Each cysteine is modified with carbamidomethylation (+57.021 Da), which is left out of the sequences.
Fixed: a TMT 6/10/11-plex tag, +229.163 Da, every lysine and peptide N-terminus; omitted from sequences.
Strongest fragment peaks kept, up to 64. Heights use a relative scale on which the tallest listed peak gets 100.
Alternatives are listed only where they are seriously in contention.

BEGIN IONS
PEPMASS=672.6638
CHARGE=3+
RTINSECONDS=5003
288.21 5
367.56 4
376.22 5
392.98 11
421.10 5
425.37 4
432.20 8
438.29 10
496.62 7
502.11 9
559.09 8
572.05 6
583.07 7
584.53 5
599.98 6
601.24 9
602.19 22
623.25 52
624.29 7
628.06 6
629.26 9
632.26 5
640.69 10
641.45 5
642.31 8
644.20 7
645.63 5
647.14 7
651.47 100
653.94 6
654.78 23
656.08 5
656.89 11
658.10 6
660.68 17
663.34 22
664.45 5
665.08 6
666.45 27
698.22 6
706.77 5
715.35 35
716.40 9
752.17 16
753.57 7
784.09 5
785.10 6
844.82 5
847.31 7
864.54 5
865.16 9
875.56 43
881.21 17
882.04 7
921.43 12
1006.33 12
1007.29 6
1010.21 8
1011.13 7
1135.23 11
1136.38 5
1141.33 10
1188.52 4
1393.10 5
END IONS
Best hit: GVSEICMEEEPTHLR
How sure: 99%
Molecular formula: C81[13C]4H139N22[15N]O29S2
Calculated monoisotopic mass: 2014.9655 Da
Error: +2.0 ppm
Backbone bonds with an ion: 9 of 14
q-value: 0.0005
Organism: Mus musculus
Neutral mass: 2014.970 Da
Residues whose order the peaks leave open: G1-E4, P11-H13
Assigned peaks:
- y10^2, 651.47
- y5, 623.25
- b6, 875.56
- b5, 715.35
- b4, 602.19
- y7, 881.21
- y6, 752.17
- b14^2, 921.43
- b7, 1006.33
- b8, 1135.23
- y9, 1141.33
- b6^2, 438.29
- b5 isotope, 716.40
- y14^2 or b13^2, 865.16
- b8-H2O^2, 559.09
- y7-H2O^2, 432.20
- y8, 1010.21
- y7 isotope, 882.04
- y5 isotope, 624.29
- a6, 847.31
- b7 isotope, 1007.29
- b8 isotope, 1136.38
- y2, 288.21

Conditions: Species listed for the study: Homo sapiens and Mus musculus. Sample details: material: hippocampus; tmt channels: Ubqln2 knockout and wild type littermates mixed; method: TMT10-plex SPS-MS3, Orbitrap Fusion; fraction: 6. Digestion protease: trypsin. The fragmentation method was CID. Fragment tolerance: 0.5 m/z.